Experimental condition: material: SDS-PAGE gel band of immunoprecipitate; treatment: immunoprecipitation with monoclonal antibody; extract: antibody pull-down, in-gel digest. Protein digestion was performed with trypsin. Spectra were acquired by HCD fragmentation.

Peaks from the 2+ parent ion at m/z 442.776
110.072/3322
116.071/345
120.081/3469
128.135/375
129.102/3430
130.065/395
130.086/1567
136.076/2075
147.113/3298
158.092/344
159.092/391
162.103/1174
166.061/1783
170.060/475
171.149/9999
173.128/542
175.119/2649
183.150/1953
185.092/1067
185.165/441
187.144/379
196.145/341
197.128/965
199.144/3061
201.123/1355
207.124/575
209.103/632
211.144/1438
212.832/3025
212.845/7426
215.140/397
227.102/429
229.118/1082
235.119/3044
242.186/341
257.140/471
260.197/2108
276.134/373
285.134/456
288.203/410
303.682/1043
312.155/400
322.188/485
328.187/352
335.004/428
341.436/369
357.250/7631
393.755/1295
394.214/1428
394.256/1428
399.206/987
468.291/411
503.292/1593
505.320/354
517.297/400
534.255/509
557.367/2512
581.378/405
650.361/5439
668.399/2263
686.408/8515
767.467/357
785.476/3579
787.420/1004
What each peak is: 147.113 = y1; 260.197 = y2; 357.250 = y3; 557.367 = y5; 686.408 = y6; 785.476 = y7; 199.144 = b2; 328.187 = b3; 129.102 = y1-H2O; 130.086 = y1-NH3; 242.186 = y2-H2O; 668.399 = y6-H2O; 767.467 = y7-H2O; 171.149 = a2; 173.128 = int. LS-CO; 183.150 = int. PL-CO; 185.092 = int. SP; 201.123 = int. LS; 211.144 = int. PL; 229.118 = int. VE
ID: VVELSPLK (0.99)
Calculated monoisotopic mass: 883.5379 Da
Intensity explained: 51%
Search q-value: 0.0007
Protein match: Histone-lysine N-methyltransferase, H3 lysine-79 specific (DOT1L, Q8TEK3)
Position in protein: 293-300
Organism: Homo sapiens
Measured neutral mass: 883.537 Da
Residues whose order the peaks leave open: L4-S5